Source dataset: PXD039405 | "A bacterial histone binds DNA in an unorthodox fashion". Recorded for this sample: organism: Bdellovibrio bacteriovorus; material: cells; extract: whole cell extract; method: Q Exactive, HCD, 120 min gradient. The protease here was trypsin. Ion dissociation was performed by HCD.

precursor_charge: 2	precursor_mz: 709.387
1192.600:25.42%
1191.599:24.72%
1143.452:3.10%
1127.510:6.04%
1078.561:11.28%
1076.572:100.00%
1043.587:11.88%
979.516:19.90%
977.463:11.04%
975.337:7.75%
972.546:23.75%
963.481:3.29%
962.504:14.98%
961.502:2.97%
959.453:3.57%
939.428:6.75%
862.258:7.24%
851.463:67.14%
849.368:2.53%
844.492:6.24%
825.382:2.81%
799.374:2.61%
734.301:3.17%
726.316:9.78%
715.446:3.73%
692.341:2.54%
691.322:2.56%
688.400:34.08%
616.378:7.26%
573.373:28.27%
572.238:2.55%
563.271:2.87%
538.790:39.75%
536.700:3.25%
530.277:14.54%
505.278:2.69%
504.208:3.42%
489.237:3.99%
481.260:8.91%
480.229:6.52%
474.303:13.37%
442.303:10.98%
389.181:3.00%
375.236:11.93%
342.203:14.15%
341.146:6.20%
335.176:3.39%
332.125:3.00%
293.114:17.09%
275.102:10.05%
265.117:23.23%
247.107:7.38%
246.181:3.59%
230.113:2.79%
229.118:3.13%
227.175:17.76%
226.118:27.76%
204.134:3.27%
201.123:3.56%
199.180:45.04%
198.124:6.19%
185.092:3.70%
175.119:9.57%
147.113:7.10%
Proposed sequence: LLDPQYDVVSLR
Reliability: 98%
Modified residues: none
Formula: C64H104N16O20
Calculated mass: 1416.7613 Da
Backbone bonds with an ion: 9 of 11
Fragment ions: 175.12 [y1]; 375.24 [y3]; 474.30 [y4]; 573.37 [y5]; 688.40 [y6]; 851.46 [y7]; 979.52 [y8]; 1076.57 [y9]; 538.79 [y9++]; 1191.60 [y10]; 227.18 [b2]; 342.20 [b3]; 961.50 [y8-H2O]; 962.50 [y8-NH3]; 481.26 [y8-H2O++]; 530.28 [y9-NH3++]; 199.18 [a2]; 198.12 [int PQ-CO]; 201.12 [int SL]; 226.12 [int PQ]; 229.12 [int LD]; 341.15 [int DPQ]; 389.18 [int PQY]; 504.21 [int DPQY]; 1192.60 [y10 isotope]
Apparently also in the isolation window: EYGMNVDEFMGK/2 at m/z 710.30, with 147.11 [y1]; 204.13 [y2]; 293.11 [b2]; 335.18 [y3]; 726.32 [y6]; 825.38 [y7]; 939.43 [y8]